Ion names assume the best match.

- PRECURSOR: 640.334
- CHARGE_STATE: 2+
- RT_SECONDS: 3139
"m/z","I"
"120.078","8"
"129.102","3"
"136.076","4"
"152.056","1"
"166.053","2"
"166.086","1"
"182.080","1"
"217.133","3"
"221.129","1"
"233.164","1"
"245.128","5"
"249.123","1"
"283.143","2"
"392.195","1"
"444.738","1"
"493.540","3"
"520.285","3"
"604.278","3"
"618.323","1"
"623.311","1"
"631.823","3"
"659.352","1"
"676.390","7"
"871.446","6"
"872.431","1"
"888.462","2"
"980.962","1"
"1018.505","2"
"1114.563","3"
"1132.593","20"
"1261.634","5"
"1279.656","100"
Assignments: {"precursor+": 1279.656, "y9+": 1132.593, "F immonium": 120.078, "y5+": 676.390, "y7-NH3+": 871.446, "b2+": 245.128, "b5+": 604.278, "a2+": 217.133, "b9+": 1114.563, "precursor-NH3++": 631.823, "y4+": 520.285, "y7+": 888.462, "y8-NH3+": 1018.505, "y1+": 166.086, "y7++": 444.738, "y2-H2O+": 249.123, "b3+": 392.195, "y5-NH3+": 659.352}
Best hit: FPFPDRPRTF (99%)
Formula: C62H86N16O14
Monoisotopic mass: 1278.6509 Da
Share of listed intensity explained: 86%
Cleavages seen: 6 of 9
Source protein: Cytoplasmic polyadenylation element-binding protein 4 (CPEB4, Q17RY0)
Protein positions: 372-381
Species: Homo sapiens

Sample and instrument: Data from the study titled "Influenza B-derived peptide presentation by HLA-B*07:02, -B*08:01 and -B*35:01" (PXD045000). Taxon: Homo sapiens. Sample conditions: strain: C1R.B*35:01; material: B-lymphoblastoid cells; genotype: transfected with HLA-B*35:01; treatment: uninfected; extract: HLA class I peptides immunopurified with W6/32 antibody; fraction: pool 4. Protease: none. The data come from Q Exactive.